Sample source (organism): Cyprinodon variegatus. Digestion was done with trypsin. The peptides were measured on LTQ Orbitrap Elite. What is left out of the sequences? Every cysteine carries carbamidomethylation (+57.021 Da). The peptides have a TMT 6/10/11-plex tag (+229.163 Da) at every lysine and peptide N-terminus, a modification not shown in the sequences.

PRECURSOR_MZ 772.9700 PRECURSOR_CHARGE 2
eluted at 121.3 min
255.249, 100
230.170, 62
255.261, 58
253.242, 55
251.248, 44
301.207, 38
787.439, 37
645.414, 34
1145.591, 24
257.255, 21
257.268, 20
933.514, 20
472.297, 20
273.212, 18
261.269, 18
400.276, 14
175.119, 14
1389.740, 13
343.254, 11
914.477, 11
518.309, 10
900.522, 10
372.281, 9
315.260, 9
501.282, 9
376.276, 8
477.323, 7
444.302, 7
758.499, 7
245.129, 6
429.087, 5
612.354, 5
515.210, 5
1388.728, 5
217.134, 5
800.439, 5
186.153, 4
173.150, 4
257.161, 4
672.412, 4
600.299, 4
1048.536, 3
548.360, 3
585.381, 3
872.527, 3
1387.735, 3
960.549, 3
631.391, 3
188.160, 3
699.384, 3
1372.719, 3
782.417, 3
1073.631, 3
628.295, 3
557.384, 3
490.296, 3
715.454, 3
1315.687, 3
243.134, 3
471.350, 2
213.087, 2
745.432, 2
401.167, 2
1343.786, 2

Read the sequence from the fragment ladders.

Precursor m/z = 772.9700, charge = 2+, neutral mass = 1543.925 Da.

y ladder, read from the C-terminal end, beginning with water plus a proton (19.018):
y1 376.276: +357.258 = K(+229.16)
y2 477.323: +101.047 = T
y3 548.360: +71.037 = A
y4 645.414: +97.054 = P
y5 758.499: +113.085 = L/I
y7 960.549: +202.050 = perhaps D + S (order unknown)
y8 1073.631: +113.082 = L/I
MH+ exceeds the last y ion by 471.30, corresponding to perhaps E + L/I, after taking off the terminal +229.16 (order unknown)

Starting from a proton (1.007), the b series reads from the N-terminus:
b1 343.254: +342.247 = L/I with the terminal +229.16
b2 472.297: +129.043 = E
b3 585.381: +113.084 = L/I
b4 672.412: +87.031 = S
b5 787.439: +115.027 = D
b6 900.522: +113.083 = L/I

The assignment is LEISDLPATK, and calculation gives its mass as 1543.923 Da. Note that the steps do not separate L from I.

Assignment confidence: 99%
Assigned peaks: {"230.170": "tag ion", "315.260": "a1", "343.254": "b1", "376.276": "y1", "444.302": "a2", "472.297": "b2", "477.323": "y2", "548.360": "y3", "557.384": "a3", "585.381": "b3", "645.414": "y4", "672.412": "b4", "758.499": "y5", "787.439": "b5", "872.527": "a6", "900.522": "b6", "960.549": "y7", "1073.631": "y8"}